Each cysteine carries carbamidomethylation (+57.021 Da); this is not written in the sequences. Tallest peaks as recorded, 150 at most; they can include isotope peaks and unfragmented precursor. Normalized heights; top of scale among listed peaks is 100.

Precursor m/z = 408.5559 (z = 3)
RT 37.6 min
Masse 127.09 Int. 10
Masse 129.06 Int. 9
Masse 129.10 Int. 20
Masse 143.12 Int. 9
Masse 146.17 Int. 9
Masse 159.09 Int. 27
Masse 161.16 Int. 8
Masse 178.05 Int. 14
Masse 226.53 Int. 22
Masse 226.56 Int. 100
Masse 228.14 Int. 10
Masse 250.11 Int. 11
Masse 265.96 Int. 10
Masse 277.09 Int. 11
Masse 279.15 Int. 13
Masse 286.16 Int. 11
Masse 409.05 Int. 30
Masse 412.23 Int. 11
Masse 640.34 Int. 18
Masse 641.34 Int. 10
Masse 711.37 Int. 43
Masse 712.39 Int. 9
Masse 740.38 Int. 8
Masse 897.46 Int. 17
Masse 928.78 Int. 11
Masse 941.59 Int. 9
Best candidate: AGVVWAVEHGAK [0.99]
Chemical formula: C56H86N16O15 | Calculated mass: 1222.6459 Da | Precursor error: +0.0 ppm | Intensity explained: 36% | Bond coverage: 6 of 11 | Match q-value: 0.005 | Observed mass: 1222.646 Da | Specificity: one end was not made by the enzyme | Residues whose order the peaks leave open: A1-G2, V7-E8, H9-K12
Annotated peaks: 129.06 b_2, 129.10 y_1-H2O, 159.09 immonium W, 228.14 b_3, 412.23 y_4, 640.34 y_6, 641.34 y_6 M+1, 711.37 y_7, 897.46 y_8

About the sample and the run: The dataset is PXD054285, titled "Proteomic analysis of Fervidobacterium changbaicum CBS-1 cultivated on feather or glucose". The sample derives from Fervidobacterium changbaicum. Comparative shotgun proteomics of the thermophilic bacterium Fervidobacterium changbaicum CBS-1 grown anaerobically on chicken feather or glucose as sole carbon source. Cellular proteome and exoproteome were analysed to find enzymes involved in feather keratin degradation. Sample details: strain: CBS-1; genome: CP026721. Cleavage enzyme: trypsin. Which instrument? Orbitrap Exploris 480.